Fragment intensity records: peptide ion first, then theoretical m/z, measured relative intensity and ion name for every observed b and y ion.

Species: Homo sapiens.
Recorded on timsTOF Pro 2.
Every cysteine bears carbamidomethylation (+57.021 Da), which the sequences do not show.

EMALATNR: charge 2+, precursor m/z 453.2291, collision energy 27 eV
261.090 52 b(2)
289.162 36 y(2)
390.210 26 y(3)
461.247 51 y(4)
574.331 30 y(5)
645.368 100 y(6)
776.408 23 y(7)

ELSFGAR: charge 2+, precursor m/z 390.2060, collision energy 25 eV
303.178 59 y(3)
330.166 32 b(3)
450.246 100 y(4)
534.256 24 b(5)
537.278 13 y(5)
605.293 30 b(6)

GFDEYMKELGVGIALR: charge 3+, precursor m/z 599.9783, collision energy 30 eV
288.203 13 y(2)
314.711 18 y(6) 2+
320.124 6 b(3)
359.240 16 y(3)
449.167 9 b(4)
472.324 10 y(4)
500.708 11 b(8) 2+
529.346 100 y(5)
585.760 10 b(10) 2+
593.852 12 y(11) 2+
612.230 9 b(5)
628.414 10 y(6)
675.384 10 y(12) 2+
685.436 36 y(7)
739.905 26 y(13) 2+
743.271 6 b(6)
755.866 9 b(14) 2+
797.419 58 y(14) 2+
798.520 10 y(8)
871.365 9 b(7)
927.562 23 y(9)
1000.408 13 b(8)
1055.657 4 y(10)
1113.492 2 b(9)
1170.514 11 b(10)
1326.604 4 b(12)
1349.761 10 y(12)

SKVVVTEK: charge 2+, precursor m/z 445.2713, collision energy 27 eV
216.134 5 b(2)
276.155 7 y(2)
315.203 13 b(3)
377.203 18 y(3)
414.271 4 b(4)
476.271 19 y(4)
513.340 5 b(5)
575.340 55 y(5)
614.387 4 b(6)
674.408 100 y(6)
743.430 6 b(7)
802.503 2 y(7)

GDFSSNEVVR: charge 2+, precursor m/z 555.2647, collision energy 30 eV
320.124 30 b(3)
373.256 55 y(3)
407.156 34 b(4)
494.188 32 b(5)
502.298 18 y(4)
616.341 58 y(5)
703.373 48 y(6)
790.405 100 y(7)
937.474 42 y(8)